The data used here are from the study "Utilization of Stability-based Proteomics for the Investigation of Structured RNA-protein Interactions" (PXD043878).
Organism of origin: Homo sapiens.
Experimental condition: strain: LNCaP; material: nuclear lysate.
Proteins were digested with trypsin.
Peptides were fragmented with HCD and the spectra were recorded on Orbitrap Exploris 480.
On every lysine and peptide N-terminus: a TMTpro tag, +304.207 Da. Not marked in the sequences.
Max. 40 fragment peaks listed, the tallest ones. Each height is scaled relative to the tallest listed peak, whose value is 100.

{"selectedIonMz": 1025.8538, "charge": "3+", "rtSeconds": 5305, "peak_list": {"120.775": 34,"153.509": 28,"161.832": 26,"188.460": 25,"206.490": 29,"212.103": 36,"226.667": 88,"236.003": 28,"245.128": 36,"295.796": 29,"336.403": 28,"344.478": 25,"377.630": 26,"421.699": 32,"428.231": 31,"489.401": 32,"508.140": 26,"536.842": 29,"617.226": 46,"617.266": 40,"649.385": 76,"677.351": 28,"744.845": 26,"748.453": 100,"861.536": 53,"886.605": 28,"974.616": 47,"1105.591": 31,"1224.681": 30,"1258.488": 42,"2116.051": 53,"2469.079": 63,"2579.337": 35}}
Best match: GTSVVLICPQDGMEAIPNPFIQQQDA, probability 60%; anything else, probability 40%
Observed mass: 3074.540 Da
Peaks accounted for: 649.385 b4 | 748.453 b5 | 861.536 b6 | 974.616 b7